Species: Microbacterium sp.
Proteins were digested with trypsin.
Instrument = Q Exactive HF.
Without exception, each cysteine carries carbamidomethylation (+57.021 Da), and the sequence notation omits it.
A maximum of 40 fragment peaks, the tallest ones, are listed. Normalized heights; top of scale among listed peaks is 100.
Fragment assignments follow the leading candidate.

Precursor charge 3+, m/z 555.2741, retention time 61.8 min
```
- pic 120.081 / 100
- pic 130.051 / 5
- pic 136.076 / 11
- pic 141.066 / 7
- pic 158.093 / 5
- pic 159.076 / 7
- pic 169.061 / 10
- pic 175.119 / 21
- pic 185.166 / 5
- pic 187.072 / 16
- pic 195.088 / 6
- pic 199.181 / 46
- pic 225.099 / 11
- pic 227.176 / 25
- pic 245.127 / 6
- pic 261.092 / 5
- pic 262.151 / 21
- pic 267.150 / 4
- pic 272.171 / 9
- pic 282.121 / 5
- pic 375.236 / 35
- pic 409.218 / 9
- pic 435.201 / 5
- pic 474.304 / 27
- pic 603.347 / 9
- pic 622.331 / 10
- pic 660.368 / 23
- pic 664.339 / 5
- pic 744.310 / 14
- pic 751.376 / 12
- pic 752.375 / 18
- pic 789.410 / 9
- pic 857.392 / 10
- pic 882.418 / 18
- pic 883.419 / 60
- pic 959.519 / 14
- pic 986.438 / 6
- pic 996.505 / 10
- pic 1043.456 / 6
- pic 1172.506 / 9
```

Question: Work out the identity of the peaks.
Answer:
175.12,y1
262.15,y2
375.24,y3
474.30,y4
603.35,y5
660.37,y6
789.41,y7
959.52,y9
187.07,b2
158.09,y1-NH3
245.13,y2-NH3
169.06,b2-H2O
744.31,b7-H2O
857.39,b8-H2O
986.44,b9-H2O
1043.46,b10-H2O
1172.51,b11-H2O
159.08,a2
195.09,HG internal
225.10,SH internal
282.12,SHG internal
120.08,immonium F

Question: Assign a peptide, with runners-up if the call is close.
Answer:
#1 EGFFSHGLEGEVISR: 99%